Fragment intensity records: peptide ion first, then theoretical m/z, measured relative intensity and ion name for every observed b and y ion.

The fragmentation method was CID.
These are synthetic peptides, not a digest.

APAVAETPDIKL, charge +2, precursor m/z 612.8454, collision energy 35
240.134  137 b3
260.197  246 y2
339.203  246 b4
373.281  452 y3
410.240  219 b5
443.748  14 y8(2+)
488.308  55 y4
493.282  41 y9(2+)
528.800  55 y10(2+)
539.282  329 b6
547.298  233 b11(2+)
577.327  479 y11(2+)
585.361  643 y5
640.330  260 b7
686.408  329 y6
737.383  14 b8
815.451  506 y7
852.410  848 b9
886.488  999 y8
965.494  780 b10
985.556  233 y9
1056.594  219 y10
1093.589  68 b11

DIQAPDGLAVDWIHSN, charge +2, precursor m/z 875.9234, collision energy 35
357.177  230 b3
428.214  250 b4
470.236  40 y4
525.267  20 b5
640.294  20 b6
656.315  170 y5
662.320  130 y12(2+)
697.315  110 b7
761.868  370 y14(2+)
766.381  30 b14(2+)
771.342  450 y6
809.897  60 b15(2+)
810.399  260 b8
818.410  40 y15(2+)
881.436  20 b9
941.448  350 y8
980.505  320 b10
1054.532  30 y9
1095.532  90 b11
1111.553  90 y10
1226.580  30 y11
1281.611  50 b12
1323.633  999 y12
1394.670  310 y13

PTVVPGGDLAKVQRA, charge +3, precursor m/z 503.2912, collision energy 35
199.108  147 b2
298.176  88 b3
301.193  29 y5(2+)
336.711  29 y6(2+)
374.215  29 y3
393.253  73 y7(2+)
397.245  118 b4
450.767  44 y8(2+)
473.283  250 y4
479.277  132 y9(2+)
494.297  191 b5
518.295  29 b11(2+)
551.319  29 b6
556.315  999 y11(2+)
567.830  44 b12(2+)
601.378  88 y5
605.849  543 y12(2+)
608.340  118 b7
631.859  44 b13(2+)
655.383  353 y13(2+)
672.415  29 y6
705.907  338 y14(2+)
709.909  59 b14(2+)
723.367  29 b8
1111.622  29 y11

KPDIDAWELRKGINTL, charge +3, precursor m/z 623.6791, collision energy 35
226.155  30 b2
233.150  10 y2
323.200  10 y6(2+)
341.182  10 b3
457.793  150 y8(2+)
517.298  20 y5
522.314  30 y9(2+)
569.293  110 b5
612.822  60 b10(2+)
615.354  80 y10(2+)
640.330  20 b6
645.393  20 y6
650.872  100 y11(2+)
676.870  10 b11(2+)
705.380  10 b12(2+)
708.386  50 y12(2+)
761.922  60 b13(2+)
764.928  160 y13(2+)
801.494  20 y7
818.944  70 b14(2+)
822.441  250 y14(2+)
826.409  50 b7
869.468  50 b15(2+)
870.968  999 y15(2+)
914.578  10 y8
955.452  60 b8

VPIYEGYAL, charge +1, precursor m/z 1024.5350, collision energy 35
473.276  50 b4
552.266  30 y5
602.318  200 b5
659.340  120 b6
715.330  190 y6
822.403  769 b7
828.414  10 y7
893.440  999 b8
925.467  70 y8

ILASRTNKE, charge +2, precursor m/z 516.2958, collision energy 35
148.060  20 y1
227.175  290 b2
276.155  60 y2
298.213  30 b3
321.700  10 b6(2+)
367.693  30 y6(2+)
385.245  30 b4
390.198  20 y3
403.212  529 y7(2+)
442.769  410 b8(2+)
459.754  440 y8(2+)
491.246  60 y4
541.346  50 b5
642.393  60 b6
647.347  60 y5
734.379  220 y6
756.436  240 b7
805.416  999 y7
884.531  140 b8
918.500  20 y8

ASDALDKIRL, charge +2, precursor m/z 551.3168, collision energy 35
159.076  31 b2
274.103  265 b3
288.203  234 y2
322.708  47 y5(2+)
345.140  203 b4
379.250  94 y6(2+)
401.287  281 y3
407.719  31 b8(2+)
414.769  952 y7(2+)
458.225  172 b5
472.282  765 y8(2+)
485.769  734 b9(2+)
515.798  62 y9(2+)
529.382  874 y4
573.251  203 b6
644.409  999 y5
701.346  62 b7
757.493  546 y6
814.430  125 b8
828.530  203 y7
943.557  250 y8
970.532  47 b9

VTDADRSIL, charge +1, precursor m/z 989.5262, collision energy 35
488.319  430 y4
502.214  30 b5
603.346  20 y5
658.315  140 b6
674.383  999 y6
745.348  70 b7
789.410  60 y7
858.432  120 b8

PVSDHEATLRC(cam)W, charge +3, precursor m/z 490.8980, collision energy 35
197.128  137 b2
205.097  42 y1
268.627  221 b5(2+)
284.160  21 b3
317.660  21 y4(2+)
333.148  442 b6(2+)
365.128  95 y2
368.184  347 y5(2+)
399.187  84 b4
403.703  21 y6(2+)
419.190  95 b8(2+)
468.224  53 y7(2+)
475.733  126 b9(2+)
521.229  242 y3
536.246  389 b5
553.783  105 b10(2+)
594.267  63 y9(2+)
634.313  452 y4
637.783  999 y10(2+)
665.289  32 b6
687.317  421 y11(2+)
735.361  463 y5
736.326  221 b7
806.398  431 y6
837.374  21 b8
935.440  84 y7

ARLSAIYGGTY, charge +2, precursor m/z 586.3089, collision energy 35
182.081  101 y1
228.146  14 b2
283.129  101 y2
340.150  43 y3
341.230  14 b3
397.172  72 y4
428.262  43 b4
445.248  43 b9(2+)
495.772  579 b10(2+)
499.299  116 b5
560.235  608 y5
612.383  999 b6
673.319  72 y6
744.356  29 y7
775.446  666 b7
831.388  14 y8
832.468  203 b8
889.489  203 b9
944.472  29 y9
990.537  362 b10